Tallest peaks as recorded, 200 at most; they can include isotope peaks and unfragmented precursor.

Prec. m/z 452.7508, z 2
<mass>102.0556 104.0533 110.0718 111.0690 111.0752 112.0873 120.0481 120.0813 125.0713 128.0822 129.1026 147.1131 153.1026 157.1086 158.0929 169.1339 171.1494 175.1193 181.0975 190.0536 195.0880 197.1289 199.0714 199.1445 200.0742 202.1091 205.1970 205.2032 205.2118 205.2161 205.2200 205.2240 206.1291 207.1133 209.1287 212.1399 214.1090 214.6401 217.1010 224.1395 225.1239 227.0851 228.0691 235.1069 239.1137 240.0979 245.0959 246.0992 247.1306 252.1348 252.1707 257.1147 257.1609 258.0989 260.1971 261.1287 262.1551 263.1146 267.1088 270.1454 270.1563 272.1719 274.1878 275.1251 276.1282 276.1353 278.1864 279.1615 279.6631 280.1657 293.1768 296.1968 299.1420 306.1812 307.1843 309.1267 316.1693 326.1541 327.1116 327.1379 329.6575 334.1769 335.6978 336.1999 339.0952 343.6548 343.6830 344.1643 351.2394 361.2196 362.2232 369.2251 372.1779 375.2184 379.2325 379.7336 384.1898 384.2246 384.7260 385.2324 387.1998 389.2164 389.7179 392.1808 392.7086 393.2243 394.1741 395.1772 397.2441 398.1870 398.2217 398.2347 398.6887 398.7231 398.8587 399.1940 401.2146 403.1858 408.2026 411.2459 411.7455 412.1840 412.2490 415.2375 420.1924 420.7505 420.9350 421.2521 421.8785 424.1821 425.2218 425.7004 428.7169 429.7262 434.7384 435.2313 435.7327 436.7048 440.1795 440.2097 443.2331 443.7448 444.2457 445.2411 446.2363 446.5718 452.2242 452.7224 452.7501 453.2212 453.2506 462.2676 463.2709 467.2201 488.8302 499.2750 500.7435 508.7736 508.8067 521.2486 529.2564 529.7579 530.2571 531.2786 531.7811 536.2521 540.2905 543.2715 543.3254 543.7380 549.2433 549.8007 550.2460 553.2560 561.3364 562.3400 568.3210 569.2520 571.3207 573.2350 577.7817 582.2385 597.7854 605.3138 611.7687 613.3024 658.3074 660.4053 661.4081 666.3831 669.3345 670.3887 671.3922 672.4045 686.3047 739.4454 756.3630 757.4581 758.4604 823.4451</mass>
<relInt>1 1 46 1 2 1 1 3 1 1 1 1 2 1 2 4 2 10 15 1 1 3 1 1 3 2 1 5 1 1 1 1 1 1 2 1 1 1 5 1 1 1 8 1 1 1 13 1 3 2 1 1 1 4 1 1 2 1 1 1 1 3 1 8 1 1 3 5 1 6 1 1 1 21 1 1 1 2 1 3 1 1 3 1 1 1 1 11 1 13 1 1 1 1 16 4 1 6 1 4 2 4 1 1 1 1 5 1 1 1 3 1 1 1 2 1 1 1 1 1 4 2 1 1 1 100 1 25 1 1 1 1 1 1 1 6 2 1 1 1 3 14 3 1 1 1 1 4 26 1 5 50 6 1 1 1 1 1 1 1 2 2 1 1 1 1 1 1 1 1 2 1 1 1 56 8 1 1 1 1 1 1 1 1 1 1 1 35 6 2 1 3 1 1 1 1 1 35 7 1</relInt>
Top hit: M[Oxidation]PVVTSVR [99%]
Modified residues: oxidation on M1 | Share of listed intensity explained: 66% | Cleavages seen: 7 of 7 | From protein: Zinc finger and BTB domain-containing protein 5 (ZBTB5, O15062) | Residues: 542-549 | Taxon: Homo sapiens | Stretches of unproven order: none
Fragment ions:
ion	m/z
y1	175.1193
y2	274.1878
y3	361.2196
y4	462.2676
y5	561.3364
y6	660.4053
y7	757.4581
y7^2	379.2325
b2	245.0959
b3	344.1643
b4	443.2331
y1-H2O	157.1086
y1-NH3	158.0929
y2-NH3	257.1609
y4-NH3	445.2411
y5-H2O	543.3254
y7-H2O	739.4454
b2-CH4SO	181.0975
b2-H2O	227.0851
b3-CH4SO	280.1657
b3-H2O	326.1541
b4-H2O	425.2218
b6-H2O	613.3024
b7-CH4SO	666.3831
a1	120.0481
a2	217.1010
a3	316.1693
a4	415.2375
prec-CH4SO^2	420.7505
prec-H2O^2	443.7448
prec^2	452.7501
PV-CO internal	169.1339
VV-CO internal	171.1494
PV internal	197.1289
VV internal	199.1445
PVV internal	296.1968
PVVT internal	397.2441
M immonium	104.0533
R-NH3 immonium	112.0873
b2+i	246.0992
y3+i	362.2232
y7^2+i	379.7336
prec-CH4SO^2+i	421.2521
prec-H2O^2+i	444.2457
prec^2+i	453.2506
y4+i	463.2709
y5+i	562.3400
y6+i	661.4081
y7+i	758.4604

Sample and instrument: The sample material stems from Homo sapiens. Sample details: strain: U2OS; material: cells; method: Q Exactive HF; fraction: F4. The protease here was trypsin. Which fragmentation method? HCD.